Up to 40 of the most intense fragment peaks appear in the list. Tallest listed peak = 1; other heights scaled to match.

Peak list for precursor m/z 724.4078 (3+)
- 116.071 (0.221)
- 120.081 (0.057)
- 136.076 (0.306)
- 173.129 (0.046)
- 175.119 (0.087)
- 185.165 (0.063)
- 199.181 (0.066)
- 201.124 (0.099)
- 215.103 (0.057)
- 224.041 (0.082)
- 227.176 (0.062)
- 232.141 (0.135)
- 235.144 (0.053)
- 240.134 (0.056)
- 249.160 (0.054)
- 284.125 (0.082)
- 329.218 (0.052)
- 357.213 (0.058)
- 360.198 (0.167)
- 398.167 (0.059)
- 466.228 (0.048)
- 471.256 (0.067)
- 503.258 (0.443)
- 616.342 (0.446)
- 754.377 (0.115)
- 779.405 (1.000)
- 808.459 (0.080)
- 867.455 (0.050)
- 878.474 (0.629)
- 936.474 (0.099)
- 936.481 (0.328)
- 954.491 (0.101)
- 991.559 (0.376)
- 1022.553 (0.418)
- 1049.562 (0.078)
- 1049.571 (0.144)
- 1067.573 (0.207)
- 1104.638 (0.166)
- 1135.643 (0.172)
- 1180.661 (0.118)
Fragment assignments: 136.076 [immonium Y], 173.129 [a2], 175.119 [y1], 199.181 [int. IL-CO], 201.124 [b2], 227.176 [int. IL], 232.141 [y2], 240.134 [b3-H2O], 284.125 [int. PAD], 329.218 [a4], 357.213 [b4], 360.198 [y3], 398.167 [int. NPAD], 471.256 [b5], 503.258 [y4], 616.342 [y5], 754.377 [b8], 779.405 [y6], 867.455 [b9], 878.474 [y7], 936.481 [b10-H2O], 954.491 [b10], 991.559 [y8], 1049.562 [b11-H2O], 1067.573 [b11], 1104.638 [y9], 1180.661 [b12]
ID: ISGVNPADISILLVYLE[+14.0157]QGR
Certainty: 90%
Modifications: methylation on E17
Theoretical neutral mass: 2170.1998 Da
Precursor error: +0.8 ppm
Intensity explained: 78%
Cleavages seen: 15 of 19
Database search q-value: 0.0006
Source protein: tRNA uridine 5-carboxymethylaminomethyl modification enzyme MnmG (mnmG, P25812)
Observed mass: 2170.202 Da
Residues whose order the peaks leave open: I1-S2, G3-V4, P6-D8

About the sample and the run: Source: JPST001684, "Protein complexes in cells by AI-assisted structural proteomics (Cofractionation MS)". Source organism: Bacillus subtilis subsp. subtilis str. 168. Recorded for this sample: strain: 168. Enzymatic digestion was performed using trypsin. Instrument: Q Exactive.